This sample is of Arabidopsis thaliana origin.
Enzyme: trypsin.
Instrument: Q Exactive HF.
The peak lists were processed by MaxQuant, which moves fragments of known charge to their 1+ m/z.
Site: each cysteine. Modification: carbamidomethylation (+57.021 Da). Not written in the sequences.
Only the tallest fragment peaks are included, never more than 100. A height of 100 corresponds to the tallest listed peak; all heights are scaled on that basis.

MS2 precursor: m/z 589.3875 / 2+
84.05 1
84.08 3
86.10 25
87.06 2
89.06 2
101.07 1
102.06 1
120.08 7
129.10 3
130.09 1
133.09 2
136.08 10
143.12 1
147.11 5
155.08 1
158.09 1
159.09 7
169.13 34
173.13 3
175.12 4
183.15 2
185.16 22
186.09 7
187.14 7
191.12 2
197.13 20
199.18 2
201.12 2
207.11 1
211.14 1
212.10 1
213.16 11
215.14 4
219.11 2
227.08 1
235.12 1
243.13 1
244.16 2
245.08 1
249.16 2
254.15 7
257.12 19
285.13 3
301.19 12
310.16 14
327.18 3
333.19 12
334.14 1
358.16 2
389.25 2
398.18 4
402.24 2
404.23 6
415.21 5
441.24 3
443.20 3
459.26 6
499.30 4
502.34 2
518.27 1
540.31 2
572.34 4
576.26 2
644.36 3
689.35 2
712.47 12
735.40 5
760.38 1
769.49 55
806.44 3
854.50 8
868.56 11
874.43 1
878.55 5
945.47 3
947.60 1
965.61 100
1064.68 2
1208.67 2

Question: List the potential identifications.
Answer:
  IVPVGPLLTLR (99%)

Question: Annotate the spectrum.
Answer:
175.12,y1
389.25,y3
502.34,y4
712.47,y6
769.49,y7
868.56,y8
965.61,y9
1064.68,y10
213.16,b2
158.09,y1-NH3
947.60,y9-H2O
185.16,a2
155.08,int GP
169.13,int VP-CO
183.15,int PL-CO
187.14,int LT-CO
197.13,int VP
211.14,int PL
215.14,int LT
254.15,int PVG
86.10,immonium L/I